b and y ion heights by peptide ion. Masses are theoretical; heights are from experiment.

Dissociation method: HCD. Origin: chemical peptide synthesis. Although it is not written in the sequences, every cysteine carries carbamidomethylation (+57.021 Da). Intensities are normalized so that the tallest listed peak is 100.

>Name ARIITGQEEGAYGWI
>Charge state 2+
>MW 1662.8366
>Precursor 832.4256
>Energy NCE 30
mass,Abundance,assignment
318.1812,29.8,y_2
454.3136,20.8,b_4
528.2776,17.3,b_10(2+)
555.3613,11.4,b_5
563.7962,8.8,b_11(2+)
766.8782,12.8,b_14(2+)
869.4839,10.0,b_8
998.5266,14.3,b_9
1055.5480,15.0,b_10
1126.5851,57.8,b_11
1289.6484,47.8,b_12
1346.6699,100.0,b_13

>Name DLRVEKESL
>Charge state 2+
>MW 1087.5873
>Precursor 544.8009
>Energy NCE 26
mass,Abundance,assignment
132.1019,5.7,y_1
219.1339,28.2,y_2
229.1183,1.7,b_2
348.1765,3.2,y_3
371.2163,2.0,b_6(2+)
385.2194,4.0,b_3
430.7455,3.4,y_7(2+)
435.7376,28.5,b_7(2+)
476.2715,4.8,y_4
479.2536,47.3,b_8(2+)
484.2878,3.4,b_4
487.2875,100.0,y_8(2+)
605.3141,1.9,y_5
613.3304,18.4,b_5
704.3825,2.6,y_6
741.4254,23.1,b_6
860.4836,2.4,y_7
870.4680,28.2,b_7

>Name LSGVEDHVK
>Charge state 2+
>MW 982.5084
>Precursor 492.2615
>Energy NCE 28
mass,Abundance,assignment
147.1128,7.0,y_1
201.1234,38.2,b_2
246.1812,4.7,y_2
258.1448,6.5,b_3
314.1585,0.2,y_5(2+)
357.2133,3.7,b_4
363.6927,3.5,y_6(2+)
369.6745,0.3,b_7(2+)
383.2401,9.7,y_3
392.2034,26.1,y_7(2+)
435.7194,50.2,y_8(2+)
486.2558,0.7,b_5
498.2671,9.2,y_4
601.2828,1.1,b_6
627.3097,39.6,y_5
726.3781,9.3,y_6
738.3417,3.5,b_7
783.3995,100.0,y_7
837.4101,4.5,b_8
870.4316,87.5,y_8